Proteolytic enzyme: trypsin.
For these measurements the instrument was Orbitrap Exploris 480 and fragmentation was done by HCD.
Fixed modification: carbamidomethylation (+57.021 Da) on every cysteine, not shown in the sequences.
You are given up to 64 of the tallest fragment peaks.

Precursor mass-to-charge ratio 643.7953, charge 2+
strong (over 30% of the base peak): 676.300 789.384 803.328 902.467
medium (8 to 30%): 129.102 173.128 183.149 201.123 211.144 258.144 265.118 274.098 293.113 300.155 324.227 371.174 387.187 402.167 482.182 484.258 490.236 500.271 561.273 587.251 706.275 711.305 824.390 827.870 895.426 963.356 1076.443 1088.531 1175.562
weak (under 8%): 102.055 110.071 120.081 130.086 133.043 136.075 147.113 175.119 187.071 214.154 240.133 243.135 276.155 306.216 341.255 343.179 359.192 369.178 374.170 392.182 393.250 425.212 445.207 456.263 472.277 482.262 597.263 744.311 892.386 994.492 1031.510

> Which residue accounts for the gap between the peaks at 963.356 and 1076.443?
The gap amounts to 113.087; the matching residue is leucine or isoleucine (L/I) at residue mass 113.084.

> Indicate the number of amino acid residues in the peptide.
Residues: 11.

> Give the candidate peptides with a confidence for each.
{"LPLCPPCGGCR": "confident, 99%"}

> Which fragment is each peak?
| m/z | ion |
|---|---|
| 803.328 | y7 |
| 963.356 | y8 |
| 211.144 | b2 |
| 371.174 | PLC internal |
| 183.149 | a2 |
| 1076.443 | y9 |
| 587.251 | y10^2+ |
| 484.258 | b4 |
| 402.167 | y7^2+ |
| 706.275 | y6 |
| 482.182 | y8^2+ |
| 324.227 | b3 |
| 456.263 | a4 |
| 175.119 | y1 |
| 133.043 | Imm-C(cam) |
| 306.216 | b3-H2O |
Another precursor seems to contribute: EYVAINGDYRS [z=2] - b2 293.113, b3 392.182, y3 425.212, y5 597.263, y6 711.305, y7 824.390, y8 895.426, y9 994.492